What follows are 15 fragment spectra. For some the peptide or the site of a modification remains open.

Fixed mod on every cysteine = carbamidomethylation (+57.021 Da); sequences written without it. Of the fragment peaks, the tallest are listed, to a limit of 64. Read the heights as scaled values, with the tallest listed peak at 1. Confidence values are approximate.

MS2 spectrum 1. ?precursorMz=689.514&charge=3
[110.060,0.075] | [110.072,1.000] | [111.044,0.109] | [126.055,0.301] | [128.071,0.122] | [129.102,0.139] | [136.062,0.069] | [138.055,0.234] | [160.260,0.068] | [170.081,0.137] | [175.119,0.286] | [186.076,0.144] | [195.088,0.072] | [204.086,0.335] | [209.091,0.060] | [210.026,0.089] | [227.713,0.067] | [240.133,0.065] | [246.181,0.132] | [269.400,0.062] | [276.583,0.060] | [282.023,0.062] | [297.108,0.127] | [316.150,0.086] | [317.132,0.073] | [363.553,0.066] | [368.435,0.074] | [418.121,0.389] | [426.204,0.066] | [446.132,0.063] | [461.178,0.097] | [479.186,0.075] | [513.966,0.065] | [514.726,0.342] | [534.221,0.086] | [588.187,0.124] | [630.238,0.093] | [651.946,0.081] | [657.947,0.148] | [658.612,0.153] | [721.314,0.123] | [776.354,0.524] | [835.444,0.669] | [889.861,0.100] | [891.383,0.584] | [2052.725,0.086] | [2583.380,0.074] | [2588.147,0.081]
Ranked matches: not identified

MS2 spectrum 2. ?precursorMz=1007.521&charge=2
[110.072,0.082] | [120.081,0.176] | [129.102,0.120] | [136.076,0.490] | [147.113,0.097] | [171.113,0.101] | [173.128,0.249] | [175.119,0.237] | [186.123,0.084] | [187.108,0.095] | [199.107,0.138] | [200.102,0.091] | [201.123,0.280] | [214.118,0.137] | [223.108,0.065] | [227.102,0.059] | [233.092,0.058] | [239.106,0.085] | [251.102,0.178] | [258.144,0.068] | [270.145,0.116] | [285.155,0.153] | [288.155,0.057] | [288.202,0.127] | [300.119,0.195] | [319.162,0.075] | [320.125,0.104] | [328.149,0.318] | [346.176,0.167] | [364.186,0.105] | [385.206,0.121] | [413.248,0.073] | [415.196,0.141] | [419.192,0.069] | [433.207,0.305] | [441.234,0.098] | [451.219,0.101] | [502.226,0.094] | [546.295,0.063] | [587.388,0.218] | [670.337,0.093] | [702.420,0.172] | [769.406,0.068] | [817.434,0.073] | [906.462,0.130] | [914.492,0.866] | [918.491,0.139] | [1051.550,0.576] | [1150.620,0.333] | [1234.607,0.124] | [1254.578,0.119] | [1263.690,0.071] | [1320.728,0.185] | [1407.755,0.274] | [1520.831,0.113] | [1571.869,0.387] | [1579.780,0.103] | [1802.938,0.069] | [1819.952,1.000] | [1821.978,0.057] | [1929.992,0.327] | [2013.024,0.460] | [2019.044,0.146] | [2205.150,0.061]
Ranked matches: no confident match

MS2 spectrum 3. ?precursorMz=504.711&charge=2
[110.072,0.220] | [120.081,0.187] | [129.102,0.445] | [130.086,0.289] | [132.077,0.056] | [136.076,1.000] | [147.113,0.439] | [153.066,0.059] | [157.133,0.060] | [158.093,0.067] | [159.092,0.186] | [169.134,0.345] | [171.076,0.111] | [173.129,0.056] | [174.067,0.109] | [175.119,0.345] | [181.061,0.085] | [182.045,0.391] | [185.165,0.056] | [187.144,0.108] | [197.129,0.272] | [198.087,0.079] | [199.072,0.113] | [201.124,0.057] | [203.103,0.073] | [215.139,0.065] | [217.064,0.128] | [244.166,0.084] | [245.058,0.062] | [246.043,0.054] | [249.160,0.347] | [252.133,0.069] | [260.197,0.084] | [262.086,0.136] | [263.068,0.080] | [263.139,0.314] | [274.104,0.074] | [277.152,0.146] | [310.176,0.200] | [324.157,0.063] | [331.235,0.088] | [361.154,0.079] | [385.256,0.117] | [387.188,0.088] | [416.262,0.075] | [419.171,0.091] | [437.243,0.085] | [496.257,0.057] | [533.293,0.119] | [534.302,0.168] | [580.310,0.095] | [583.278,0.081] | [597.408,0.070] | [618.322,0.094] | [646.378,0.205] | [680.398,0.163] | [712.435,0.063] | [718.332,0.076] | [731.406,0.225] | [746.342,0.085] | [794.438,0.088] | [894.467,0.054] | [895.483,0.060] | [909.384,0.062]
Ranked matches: {"DM[+15.9949]YSWYK": 0.85}
Modified residues: oxidation on M2; Residues whose order the peaks leave open: D1-M2
Interpreted peaks: 129.102 y1-H2O | 130.086 y1-NH3 | 136.076 immonium Y | 147.113 y1 | 159.092 immonium W | 199.072 b2-CH4SO | 245.058 b2-H2O | 263.068 b2 | 310.176 y2 | 496.257 y3 | 583.278 y4 | 746.342 y5

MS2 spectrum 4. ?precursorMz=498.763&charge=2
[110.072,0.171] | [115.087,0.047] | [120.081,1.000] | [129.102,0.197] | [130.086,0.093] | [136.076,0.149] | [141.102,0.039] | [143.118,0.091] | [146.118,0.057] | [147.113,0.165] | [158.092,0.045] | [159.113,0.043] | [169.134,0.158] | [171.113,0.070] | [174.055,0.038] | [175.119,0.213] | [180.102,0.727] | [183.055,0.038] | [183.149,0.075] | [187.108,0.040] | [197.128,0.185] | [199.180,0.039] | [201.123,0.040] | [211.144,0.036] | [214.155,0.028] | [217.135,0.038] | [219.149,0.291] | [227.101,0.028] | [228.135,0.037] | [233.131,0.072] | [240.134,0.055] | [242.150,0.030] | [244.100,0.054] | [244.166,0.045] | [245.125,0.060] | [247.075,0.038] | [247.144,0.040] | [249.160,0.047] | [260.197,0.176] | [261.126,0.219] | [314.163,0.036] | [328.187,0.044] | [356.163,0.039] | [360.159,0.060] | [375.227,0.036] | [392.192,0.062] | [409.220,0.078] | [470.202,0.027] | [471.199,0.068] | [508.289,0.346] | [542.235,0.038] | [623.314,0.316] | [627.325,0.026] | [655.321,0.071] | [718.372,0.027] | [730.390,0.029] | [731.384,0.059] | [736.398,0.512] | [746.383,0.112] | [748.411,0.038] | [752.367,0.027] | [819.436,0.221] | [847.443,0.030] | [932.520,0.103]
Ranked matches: {"LM[+15.9949]IDVFSR": 0.90}
Modified residues: oxidation on M2; Residues whose order the peaks leave open: L1-M2, F6-S7
Interpreted peaks: 120.081 immonium F | 158.092 y1-NH3 | 175.119 y1 | 197.128 b2-CH4SO | 233.131 a2 | 245.125 y2-NH3 | 261.126 b2 | 328.187 IDV internal | 392.192 y3-NH3 | 409.220 y3 | 508.289 y4 | 623.314 y5 | 736.398 y6 | 819.436 y7-CH4SO

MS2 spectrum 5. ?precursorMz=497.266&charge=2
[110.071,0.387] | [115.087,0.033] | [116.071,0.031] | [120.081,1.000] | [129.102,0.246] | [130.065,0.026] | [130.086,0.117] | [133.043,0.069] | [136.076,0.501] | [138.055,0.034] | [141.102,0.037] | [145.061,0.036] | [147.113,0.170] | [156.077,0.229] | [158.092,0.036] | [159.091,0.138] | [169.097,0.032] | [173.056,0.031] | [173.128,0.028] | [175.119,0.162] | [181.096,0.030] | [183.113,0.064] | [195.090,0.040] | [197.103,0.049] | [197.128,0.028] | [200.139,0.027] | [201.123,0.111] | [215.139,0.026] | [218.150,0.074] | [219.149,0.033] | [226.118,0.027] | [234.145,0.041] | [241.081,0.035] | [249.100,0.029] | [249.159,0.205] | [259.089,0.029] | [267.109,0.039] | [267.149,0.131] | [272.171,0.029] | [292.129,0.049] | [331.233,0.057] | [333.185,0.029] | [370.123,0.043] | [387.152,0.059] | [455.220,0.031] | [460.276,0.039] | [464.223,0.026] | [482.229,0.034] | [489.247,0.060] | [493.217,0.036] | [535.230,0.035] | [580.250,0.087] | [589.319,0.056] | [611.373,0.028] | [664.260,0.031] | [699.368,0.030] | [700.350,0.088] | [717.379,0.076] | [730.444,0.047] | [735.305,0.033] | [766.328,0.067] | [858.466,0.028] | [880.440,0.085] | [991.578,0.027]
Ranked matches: {"IYQEELAK": 0.99}
Modified residues: none; Residues whose order the peaks leave open: none
Interpreted peaks: 129.102 y1-H2O | 130.086 y1-NH3 | 136.076 immonium Y | 147.113 y1 | 200.139 y2-H2O | 201.123 y2-NH3 | 218.150 y2 | 249.159 a2 | 331.233 y3 | 387.152 QEE internal | 460.276 y4 | 589.319 y5 | 699.368 y6-H2O | 700.350 y6-NH3 | 717.379 y6 | 880.440 y7

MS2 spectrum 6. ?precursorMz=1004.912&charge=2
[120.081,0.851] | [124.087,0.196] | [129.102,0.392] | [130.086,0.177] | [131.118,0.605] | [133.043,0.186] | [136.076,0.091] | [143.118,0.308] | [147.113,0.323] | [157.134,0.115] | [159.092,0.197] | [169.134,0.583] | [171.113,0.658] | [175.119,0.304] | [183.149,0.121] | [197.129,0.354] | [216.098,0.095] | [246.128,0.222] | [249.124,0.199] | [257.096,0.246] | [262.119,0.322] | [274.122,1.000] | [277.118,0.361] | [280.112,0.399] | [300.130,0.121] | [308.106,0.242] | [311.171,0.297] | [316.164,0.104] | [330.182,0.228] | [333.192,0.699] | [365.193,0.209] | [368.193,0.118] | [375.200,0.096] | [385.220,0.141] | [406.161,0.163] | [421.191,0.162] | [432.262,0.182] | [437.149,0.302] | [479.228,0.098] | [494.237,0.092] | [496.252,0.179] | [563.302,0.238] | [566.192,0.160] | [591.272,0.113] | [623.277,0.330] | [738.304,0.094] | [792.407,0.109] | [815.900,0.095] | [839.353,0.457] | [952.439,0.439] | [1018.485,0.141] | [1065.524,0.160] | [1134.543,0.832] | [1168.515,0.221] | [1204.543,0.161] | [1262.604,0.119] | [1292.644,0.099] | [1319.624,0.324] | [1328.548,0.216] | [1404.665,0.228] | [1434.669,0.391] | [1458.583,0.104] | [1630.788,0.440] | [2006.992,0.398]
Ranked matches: no confident match

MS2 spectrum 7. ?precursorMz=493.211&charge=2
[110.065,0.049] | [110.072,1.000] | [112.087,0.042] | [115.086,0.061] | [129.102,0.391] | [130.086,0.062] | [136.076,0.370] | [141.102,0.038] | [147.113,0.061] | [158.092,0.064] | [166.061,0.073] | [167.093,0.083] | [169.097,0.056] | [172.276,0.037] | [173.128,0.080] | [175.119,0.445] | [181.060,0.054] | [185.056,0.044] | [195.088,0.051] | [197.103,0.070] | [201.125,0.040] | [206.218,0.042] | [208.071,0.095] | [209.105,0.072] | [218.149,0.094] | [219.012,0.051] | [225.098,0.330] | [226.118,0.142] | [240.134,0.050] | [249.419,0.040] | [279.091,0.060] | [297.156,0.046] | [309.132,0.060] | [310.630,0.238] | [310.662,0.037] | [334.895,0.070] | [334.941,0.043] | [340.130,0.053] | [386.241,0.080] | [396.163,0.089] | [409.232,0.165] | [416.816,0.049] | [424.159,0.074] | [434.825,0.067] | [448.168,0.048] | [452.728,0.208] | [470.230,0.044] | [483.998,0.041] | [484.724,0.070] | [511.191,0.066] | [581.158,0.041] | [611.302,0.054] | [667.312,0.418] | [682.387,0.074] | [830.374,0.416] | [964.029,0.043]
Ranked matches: no peptide assigned

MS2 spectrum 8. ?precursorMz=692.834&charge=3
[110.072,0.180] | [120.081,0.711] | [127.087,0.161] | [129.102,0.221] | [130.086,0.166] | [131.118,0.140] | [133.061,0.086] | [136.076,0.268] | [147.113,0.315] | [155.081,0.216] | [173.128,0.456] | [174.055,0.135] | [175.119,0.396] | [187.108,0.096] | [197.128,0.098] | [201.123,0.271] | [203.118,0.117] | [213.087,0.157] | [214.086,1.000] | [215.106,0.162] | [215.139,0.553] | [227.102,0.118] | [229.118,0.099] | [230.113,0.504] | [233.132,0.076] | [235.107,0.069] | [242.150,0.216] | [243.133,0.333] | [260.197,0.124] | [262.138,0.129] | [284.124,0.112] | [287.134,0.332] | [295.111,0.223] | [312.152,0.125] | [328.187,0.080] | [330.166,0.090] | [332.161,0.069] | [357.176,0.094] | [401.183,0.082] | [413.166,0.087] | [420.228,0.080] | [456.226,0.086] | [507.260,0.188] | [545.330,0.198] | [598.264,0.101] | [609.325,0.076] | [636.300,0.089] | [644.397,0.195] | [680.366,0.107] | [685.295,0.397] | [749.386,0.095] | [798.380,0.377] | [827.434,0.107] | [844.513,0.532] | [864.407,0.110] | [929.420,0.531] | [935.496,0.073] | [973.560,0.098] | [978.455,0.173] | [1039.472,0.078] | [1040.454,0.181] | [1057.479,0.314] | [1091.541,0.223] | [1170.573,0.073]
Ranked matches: none found

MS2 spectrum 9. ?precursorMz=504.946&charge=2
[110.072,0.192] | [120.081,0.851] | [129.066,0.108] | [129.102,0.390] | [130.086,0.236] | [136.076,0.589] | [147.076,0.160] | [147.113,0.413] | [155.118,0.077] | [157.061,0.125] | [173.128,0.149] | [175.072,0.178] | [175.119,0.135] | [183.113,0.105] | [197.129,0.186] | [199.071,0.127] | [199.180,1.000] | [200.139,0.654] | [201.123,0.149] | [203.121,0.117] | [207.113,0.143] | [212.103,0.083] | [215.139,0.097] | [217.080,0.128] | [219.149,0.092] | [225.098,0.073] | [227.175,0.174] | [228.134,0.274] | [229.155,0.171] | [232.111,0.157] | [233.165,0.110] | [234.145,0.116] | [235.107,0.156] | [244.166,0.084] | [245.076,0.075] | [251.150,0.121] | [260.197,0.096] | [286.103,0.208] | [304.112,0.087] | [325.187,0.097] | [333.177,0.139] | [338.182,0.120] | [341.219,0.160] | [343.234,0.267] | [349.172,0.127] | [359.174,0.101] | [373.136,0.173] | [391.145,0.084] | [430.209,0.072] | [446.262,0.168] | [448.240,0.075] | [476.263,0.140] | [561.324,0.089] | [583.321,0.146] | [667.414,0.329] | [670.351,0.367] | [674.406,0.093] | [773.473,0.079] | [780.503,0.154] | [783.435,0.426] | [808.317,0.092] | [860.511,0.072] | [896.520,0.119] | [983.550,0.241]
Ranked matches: none found

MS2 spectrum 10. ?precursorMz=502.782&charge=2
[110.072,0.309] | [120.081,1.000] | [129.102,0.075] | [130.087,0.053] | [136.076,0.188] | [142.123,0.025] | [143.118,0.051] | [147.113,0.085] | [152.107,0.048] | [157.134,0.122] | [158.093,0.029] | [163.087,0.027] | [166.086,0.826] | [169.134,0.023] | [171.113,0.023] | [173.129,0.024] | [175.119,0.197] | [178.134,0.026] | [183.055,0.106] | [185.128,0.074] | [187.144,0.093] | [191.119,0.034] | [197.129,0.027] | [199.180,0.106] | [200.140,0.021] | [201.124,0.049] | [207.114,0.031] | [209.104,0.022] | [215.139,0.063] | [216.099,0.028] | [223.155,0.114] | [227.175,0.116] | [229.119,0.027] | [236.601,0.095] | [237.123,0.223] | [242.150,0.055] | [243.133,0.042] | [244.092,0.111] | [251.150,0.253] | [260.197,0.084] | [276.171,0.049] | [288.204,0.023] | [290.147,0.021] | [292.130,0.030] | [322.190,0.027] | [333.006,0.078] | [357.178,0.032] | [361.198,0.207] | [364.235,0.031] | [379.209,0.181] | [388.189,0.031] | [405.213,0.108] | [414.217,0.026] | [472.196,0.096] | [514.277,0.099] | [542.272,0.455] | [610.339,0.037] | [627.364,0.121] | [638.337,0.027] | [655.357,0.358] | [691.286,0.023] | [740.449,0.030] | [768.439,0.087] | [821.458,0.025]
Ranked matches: not identified

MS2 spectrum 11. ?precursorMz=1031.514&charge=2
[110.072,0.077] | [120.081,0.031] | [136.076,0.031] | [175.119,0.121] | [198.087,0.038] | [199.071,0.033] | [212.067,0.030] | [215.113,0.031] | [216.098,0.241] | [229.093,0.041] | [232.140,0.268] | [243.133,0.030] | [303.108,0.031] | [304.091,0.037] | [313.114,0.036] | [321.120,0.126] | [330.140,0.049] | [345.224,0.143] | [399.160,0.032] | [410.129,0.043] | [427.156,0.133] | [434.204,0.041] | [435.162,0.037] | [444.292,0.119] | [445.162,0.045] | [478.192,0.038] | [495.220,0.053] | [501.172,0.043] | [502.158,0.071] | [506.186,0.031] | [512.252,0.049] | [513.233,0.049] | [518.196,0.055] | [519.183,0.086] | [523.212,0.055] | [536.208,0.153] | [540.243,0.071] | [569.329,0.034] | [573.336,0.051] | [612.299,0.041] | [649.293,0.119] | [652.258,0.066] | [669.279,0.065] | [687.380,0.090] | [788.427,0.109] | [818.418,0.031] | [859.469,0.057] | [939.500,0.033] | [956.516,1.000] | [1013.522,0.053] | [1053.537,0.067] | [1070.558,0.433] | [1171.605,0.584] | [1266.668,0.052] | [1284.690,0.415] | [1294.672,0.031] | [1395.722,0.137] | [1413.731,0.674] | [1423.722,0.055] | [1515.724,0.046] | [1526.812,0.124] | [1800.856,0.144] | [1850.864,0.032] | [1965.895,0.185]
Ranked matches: no reliable match

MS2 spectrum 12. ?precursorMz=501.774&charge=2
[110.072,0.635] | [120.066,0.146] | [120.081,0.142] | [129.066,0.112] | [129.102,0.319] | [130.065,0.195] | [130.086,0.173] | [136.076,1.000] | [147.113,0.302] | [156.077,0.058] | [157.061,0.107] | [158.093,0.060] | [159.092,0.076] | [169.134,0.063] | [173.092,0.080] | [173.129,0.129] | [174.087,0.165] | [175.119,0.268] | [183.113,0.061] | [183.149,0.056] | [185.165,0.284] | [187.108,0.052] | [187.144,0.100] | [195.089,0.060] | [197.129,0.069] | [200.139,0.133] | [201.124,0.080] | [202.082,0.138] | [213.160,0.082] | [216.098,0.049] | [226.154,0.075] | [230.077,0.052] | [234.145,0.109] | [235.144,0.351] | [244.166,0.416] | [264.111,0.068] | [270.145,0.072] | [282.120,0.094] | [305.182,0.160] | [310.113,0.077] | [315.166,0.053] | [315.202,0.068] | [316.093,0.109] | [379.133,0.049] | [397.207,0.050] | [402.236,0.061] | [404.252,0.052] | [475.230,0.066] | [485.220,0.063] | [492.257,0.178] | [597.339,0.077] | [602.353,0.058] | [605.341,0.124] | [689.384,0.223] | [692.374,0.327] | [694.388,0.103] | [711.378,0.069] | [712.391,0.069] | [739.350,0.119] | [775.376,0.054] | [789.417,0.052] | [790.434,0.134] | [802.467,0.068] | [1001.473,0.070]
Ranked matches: no confident match

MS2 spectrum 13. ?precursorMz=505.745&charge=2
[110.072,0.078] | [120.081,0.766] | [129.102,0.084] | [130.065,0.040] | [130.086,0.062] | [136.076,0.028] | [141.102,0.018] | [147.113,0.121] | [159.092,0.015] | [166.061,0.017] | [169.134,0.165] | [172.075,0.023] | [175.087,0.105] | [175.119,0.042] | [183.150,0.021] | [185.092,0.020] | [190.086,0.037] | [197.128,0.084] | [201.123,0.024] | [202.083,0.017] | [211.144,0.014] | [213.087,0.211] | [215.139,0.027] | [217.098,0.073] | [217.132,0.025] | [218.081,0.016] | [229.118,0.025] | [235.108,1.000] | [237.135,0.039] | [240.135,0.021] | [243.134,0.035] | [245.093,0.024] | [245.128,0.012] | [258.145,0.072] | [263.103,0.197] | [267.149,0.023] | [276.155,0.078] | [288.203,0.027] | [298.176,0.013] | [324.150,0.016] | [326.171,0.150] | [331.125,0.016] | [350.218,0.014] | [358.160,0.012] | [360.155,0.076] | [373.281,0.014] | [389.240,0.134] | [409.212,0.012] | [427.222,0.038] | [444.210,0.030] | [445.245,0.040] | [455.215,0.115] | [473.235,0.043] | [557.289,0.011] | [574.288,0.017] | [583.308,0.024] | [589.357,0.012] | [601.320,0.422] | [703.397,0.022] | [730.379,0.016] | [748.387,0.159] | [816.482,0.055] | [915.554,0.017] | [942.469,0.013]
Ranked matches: {"DFFPDLEK": 0.85}
Modified residues: none; Residues whose order the peaks leave open: D1-F2, P4-D5
Interpreted peaks: 120.081 immonium F | 129.102 y1-H2O | 130.086 y1-NH3 | 147.113 y1 | 185.092 PD-CO internal | 201.123 DL-CO internal | 213.087 PD internal | 215.139 LE-CO internal | 217.132 FP-CO internal | 229.118 DL internal | 235.108 a2 | 243.134 LE internal | 245.093 b2-H2O | 245.128 FP internal | 258.145 y2-H2O | 263.103 b2 | 276.155 y2 | 326.171 PDL internal | 358.160 DLE internal | 360.155 FPD internal | 389.240 y3 | 455.215 PDLE internal | 583.308 y5-H2O | 601.320 y5 | 730.379 y6-H2O | 748.387 y6

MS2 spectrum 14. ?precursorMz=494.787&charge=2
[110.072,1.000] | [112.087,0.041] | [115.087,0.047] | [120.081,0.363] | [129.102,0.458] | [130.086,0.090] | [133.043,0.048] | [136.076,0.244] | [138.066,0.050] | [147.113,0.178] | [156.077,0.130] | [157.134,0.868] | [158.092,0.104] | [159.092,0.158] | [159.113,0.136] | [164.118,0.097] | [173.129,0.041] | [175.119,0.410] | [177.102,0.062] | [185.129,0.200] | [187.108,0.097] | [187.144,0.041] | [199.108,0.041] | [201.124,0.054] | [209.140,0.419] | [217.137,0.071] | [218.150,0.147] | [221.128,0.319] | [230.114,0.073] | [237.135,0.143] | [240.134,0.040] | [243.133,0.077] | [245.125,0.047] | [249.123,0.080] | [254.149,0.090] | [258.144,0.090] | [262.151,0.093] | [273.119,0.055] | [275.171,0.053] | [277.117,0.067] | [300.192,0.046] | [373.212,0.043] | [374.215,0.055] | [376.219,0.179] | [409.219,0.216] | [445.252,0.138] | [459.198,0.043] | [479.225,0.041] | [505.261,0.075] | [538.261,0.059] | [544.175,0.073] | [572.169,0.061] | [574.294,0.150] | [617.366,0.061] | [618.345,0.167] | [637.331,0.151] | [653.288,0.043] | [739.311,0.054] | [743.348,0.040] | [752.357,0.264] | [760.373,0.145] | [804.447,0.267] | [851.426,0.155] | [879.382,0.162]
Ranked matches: {"AISVLETQK": 0.95}
Modified residues: none; Residues whose order the peaks leave open: A1-I2, S3-V4
Interpreted peaks: 129.102 y1-H2O | 130.086 y1-NH3 | 147.113 y1 | 157.134 a2 | 185.129 b2 | 254.149 b3-H2O | 258.144 y2-NH3 | 275.171 y2 | 300.192 ISV internal | 376.219 y3 | 505.261 y4 | 618.345 y5 | 804.447 y7

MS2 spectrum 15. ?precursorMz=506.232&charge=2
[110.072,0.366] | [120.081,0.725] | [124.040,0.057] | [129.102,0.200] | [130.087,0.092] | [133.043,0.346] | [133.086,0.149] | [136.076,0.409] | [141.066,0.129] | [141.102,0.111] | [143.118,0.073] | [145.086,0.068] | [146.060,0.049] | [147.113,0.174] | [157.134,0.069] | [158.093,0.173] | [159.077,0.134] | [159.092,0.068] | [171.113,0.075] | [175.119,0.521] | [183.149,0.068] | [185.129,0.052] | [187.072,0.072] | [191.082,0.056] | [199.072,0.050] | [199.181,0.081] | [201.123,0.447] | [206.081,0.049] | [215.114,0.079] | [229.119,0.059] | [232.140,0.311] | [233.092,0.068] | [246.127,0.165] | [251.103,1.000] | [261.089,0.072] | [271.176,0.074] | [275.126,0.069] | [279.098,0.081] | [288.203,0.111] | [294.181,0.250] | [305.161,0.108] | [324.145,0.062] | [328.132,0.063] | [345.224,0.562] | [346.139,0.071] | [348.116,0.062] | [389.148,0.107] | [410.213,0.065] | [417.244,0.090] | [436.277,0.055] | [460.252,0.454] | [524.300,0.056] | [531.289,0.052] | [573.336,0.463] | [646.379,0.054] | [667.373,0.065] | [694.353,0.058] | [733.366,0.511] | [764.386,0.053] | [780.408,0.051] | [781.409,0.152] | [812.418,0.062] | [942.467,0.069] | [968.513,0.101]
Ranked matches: {"DYCLDLGR": 0.98}
Modified residues: only the fixed ones; Residues whose order the peaks leave open: D1-Y2
Interpreted peaks: 133.043 immonium C(cam) | 136.076 immonium Y | 143.118 LG-CO internal | 158.093 y1-NH3 | 171.113 LG internal | 175.119 y1 | 201.123 LD-CO internal | 215.114 y2-NH3 | 229.119 LD internal | 232.140 y2 | 251.103 a2 | 261.089 b2-H2O | 279.098 b2 | 345.224 y3 | 389.148 CLD internal | 460.252 y4 | 573.336 y5 | 733.366 y6

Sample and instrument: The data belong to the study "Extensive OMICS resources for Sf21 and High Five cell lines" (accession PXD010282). Species in the dataset: Spodoptera frugiperda and Trichoplusia ni. Enzyme: trypsin. The peak lists were processed by MaxQuant, which moves fragments of known charge to their 1+ m/z.